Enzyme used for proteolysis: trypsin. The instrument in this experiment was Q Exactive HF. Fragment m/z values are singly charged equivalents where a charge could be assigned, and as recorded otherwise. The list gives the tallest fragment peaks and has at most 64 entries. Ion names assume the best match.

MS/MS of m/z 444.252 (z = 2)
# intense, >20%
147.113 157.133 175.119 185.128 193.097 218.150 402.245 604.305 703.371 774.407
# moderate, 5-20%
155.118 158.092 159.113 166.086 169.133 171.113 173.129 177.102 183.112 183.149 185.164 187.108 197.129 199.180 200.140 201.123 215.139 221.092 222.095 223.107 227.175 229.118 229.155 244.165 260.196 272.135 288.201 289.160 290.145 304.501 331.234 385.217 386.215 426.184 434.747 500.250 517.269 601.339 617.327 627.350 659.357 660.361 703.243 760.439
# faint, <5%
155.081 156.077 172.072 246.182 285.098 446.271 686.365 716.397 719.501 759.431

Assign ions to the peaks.
y1 = 175.12, y2 = 289.16, y3 = 402.25, y4 = 517.27, y5 = 604.31, y6 = 703.37, y7 = 774.41, b2 = 185.13, y1-NH3 = 158.09, y2-NH3 = 272.14, y3-NH3 = 385.22, y4-NH3 = 500.25, a2 = 157.13, int. VS-CO = 159.11, int. AV = 171.11, int. VS = 187.11, int. DL-CO = 201.12, int. DL = 229.12

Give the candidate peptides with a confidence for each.
LAVSDLNR
Est. probability: 0.99

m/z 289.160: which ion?
The identity of the m/z 289.160 peak is y2: the last 2 residues (NR), charge 1+.

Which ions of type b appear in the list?
b2.

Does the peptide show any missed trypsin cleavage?
None.

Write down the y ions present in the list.
y1, y2, y3, y4, y5, y6 and y7.